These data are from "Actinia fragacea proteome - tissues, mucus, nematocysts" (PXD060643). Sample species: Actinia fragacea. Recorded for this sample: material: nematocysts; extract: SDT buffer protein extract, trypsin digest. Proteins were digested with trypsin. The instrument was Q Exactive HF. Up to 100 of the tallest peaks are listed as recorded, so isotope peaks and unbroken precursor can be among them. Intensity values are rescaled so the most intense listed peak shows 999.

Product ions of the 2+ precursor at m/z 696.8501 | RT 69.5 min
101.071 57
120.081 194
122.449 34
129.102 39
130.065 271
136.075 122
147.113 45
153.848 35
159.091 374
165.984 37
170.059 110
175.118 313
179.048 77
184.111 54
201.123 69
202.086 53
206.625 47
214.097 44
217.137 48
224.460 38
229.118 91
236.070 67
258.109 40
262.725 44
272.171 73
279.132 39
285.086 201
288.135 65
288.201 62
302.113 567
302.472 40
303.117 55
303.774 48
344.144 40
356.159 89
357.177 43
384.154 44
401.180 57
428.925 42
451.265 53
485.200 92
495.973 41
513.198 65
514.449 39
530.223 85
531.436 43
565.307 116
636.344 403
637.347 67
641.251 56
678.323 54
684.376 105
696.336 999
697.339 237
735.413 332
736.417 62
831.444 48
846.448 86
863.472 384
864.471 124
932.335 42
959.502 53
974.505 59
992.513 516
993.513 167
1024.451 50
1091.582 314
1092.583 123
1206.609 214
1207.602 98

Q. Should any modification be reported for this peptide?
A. No modifications to list.

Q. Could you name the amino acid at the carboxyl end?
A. It is arginine (R).

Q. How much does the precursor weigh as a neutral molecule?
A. From (m/z − 1.00728) × 2 we get 1391.686 Da.

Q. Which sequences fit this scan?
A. WDVEQVANYIR (confident, 99%)

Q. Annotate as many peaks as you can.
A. 302.113 = b2, 992.513 = y8, 636.344 = y5, 863.472 = y7, 159.091 = immonium W, 735.413 = y6, 1091.582 = y9, 175.118 = y1, 1206.609 = y10, 993.513 = y8 13C, 864.471 = y7 13C, 1092.583 = y9 13C, 136.075 = immonium Y, 565.307 = y4, 1207.602 = y10 13C, 229.118 = int. VE, 846.448 = y7-NH3, 530.223 = b4, 201.123 = int. VE-CO, 637.347 = y5 13C, 288.201 = y2, 736.417 = y6 13C, 974.505 = y8-H2O, 101.071 = immonium Q, 401.180 = b3, 641.251 = b5-NH3, 303.117 = b2 13C, 451.265 = y3, 357.177 = int. VEQ, 344.144 = int. DVE, 258.109 = int. EQ